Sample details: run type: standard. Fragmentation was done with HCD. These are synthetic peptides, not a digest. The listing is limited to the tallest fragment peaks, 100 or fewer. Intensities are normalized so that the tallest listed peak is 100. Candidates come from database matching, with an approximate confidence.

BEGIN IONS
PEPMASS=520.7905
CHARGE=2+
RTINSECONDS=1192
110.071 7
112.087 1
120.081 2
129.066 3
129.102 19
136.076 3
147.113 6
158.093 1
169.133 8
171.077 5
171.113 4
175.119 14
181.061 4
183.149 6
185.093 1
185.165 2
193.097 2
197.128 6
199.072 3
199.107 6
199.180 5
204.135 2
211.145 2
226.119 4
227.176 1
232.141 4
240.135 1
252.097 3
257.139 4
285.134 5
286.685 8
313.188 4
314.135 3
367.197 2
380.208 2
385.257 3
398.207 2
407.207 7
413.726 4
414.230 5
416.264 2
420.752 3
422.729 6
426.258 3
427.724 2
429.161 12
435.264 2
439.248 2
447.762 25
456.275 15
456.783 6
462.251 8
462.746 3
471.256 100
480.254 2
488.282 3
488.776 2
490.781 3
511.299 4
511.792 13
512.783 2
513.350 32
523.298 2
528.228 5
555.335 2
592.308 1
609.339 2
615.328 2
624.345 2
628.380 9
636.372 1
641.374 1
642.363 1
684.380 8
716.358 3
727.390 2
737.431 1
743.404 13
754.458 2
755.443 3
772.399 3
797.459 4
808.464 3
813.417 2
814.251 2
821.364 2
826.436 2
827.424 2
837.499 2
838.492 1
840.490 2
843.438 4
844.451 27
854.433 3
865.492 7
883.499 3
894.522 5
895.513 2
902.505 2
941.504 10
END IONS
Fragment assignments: immonium R-NH3 at 112.087 | y1-H2O at 129.102 | y1 at 147.113 | a2 at 169.133 | int(PT-CO) at 171.113 | int(PL-CO) at 183.149 | b2 at 197.128 | int(PT) at 199.107 | int(PL) at 211.145 | int(PTD) at 314.135 | y7-H2O++ at 413.726 | y7++ at 422.729 | int(PTDD) at 429.161 | y8-H2O++ at 462.251 | y8-NH3++ at 462.746 | y8++ at 471.256 | y4 at 513.350 | b5 at 528.228 | y5 at 628.380 | y6 at 743.404 | y7-H2O at 826.436 | y7-NH3 at 827.424 | y7 at 844.451 | y8 at 941.504
Top candidate: VPTDDPLRK
Probability: 0.99
Could also be: -
PTMs: none
Mass error: +0.2 ppm
Matched intensity: 51%
Cleavages seen: 6 of 8
Precursor neutral mass: 1039.566 Da